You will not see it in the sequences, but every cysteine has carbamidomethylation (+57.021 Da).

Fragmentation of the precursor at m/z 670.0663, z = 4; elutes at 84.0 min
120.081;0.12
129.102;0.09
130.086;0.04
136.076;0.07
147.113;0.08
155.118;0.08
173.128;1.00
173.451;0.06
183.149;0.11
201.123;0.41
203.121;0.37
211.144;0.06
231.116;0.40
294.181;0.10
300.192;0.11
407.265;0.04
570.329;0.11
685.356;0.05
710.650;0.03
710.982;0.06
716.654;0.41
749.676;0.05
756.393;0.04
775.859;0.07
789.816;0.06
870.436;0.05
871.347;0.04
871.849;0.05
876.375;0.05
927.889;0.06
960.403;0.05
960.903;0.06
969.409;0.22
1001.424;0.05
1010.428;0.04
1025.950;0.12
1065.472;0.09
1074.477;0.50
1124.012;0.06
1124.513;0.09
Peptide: SLVMVPLGESLEAGEQENADYLFK, carrying a calcium ion in place of two protons (+37.947 Da) at an undetermined site (confidence 90%)
Protein match: Pyruvate-ferredoxin/flavodoxin oxidoreductase (por, A0AA86AQI5)
Position in protein: 767-790
Measured neutral mass: 2676.236 Da
Assigned peaks:
- 173.128: a2
- 1074.477: y19++
- 201.123: b2
- 231.116: int(VM)
- 203.121: int(VM-CO)
- 969.409: y17++
- 120.081: F immonium
- 1025.950: y18++
- 300.192: b3
- 183.149: int(PL-CO)
- 570.329: y4
- 294.181: y2
- 1065.472: y19-H2O++
- 1124.513: y20++ 13C
- 129.102: y1-H2O
- 147.113: y1
- 136.076: Y immonium
- 960.903: y17-NH3++
- 211.144: int(PL)
- 1124.012: y20++
- 685.356: y5
- 876.375: y15++
- 870.436: y7
- 960.403: y17-H2O++
- 756.393: y6
- 407.265: y3
- 130.086: y1-NH3

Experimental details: Species listed for the study: Sulfurospirillum multivorans and Sulfurospirillum cavolei NBRC 109482. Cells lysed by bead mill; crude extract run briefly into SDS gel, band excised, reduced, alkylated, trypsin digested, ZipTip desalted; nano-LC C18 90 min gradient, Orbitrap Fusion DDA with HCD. Experimental condition: material: cells; extract: crude extract, short SDS gel cleanup. Protease used: trypsin. Note that the data were acquired on Orbitrap Fusion with HCD fragmentation.